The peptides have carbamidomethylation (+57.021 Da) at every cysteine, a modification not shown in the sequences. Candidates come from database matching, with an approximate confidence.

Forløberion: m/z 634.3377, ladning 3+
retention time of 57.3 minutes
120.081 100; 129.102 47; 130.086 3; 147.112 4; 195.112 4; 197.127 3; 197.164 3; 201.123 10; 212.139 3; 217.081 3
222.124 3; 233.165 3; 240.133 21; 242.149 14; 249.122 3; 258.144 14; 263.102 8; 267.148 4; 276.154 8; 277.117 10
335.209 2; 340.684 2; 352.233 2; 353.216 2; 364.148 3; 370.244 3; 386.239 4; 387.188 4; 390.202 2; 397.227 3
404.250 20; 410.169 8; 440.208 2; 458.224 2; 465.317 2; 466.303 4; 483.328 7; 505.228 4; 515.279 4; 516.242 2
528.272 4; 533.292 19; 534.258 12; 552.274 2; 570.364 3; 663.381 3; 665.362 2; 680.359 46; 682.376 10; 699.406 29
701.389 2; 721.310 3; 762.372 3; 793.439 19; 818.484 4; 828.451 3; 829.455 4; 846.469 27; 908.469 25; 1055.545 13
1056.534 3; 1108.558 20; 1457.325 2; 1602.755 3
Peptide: KLQLSEFFDIFEKEK
Probability correct: 99%
Chemical formula: C90H137N19O26; Calculated mass: 1899.9982 Da; Precursor mass error: -3.6 ppm; Explained intensity: 88%; Bonds covered: 12 of 14; Organism: Homo sapiens; Order not shown by the fragments: K1-Q3
Peak labels: [(147.112, "y1"), (276.154, "y2"), (404.250, "y3"), (533.292, "y4"), (267.148, "y4^2"), (680.359, "y5"), (340.684, "y5^2"), (793.439, "y6"), (397.227, "y6^2"), (908.469, "y7"), (1055.545, "y8"), (528.272, "y8^2"), (370.244, "b3"), (483.328, "b4"), (570.364, "b5"), (699.406, "b6"), (846.469, "b7"), (1108.558, "b9"), (129.102, "y1-H2O"), (130.086, "y1-NH3"), (258.144, "y2-H2O"), (386.239, "y3-H2O"), (515.279, "y4-H2O"), (352.233, "b3-H2O"), (353.216, "b3-NH3"), (465.317, "b4-H2O"), (466.303, "b4-NH3"), (233.165, "b4-H2O^2"), (682.376, "b6-NH3"), (828.451, "b7-H2O"), (829.455, "b7-NH3"), (201.123, "int(LS)"), (217.081, "int(SE)"), (242.149, "int(LQ)"), (249.122, "int(EF-CO)"), (263.102, "int(FD)"), (277.117, "int(EF)"), (364.148, "int(SEF)"), (387.188, "int(EKE)"), (390.202, "int(IFE)"), (410.169, "int(FFD)"), (458.224, "int(QLSE)"), (505.228, "int(DIFE)"), (534.258, "int(FEKE)"), (120.081, "imm. F")]

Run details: Sample origin: Homo sapiens. Proteolysis was carried out with trypsin. Fragmentation used: HCD.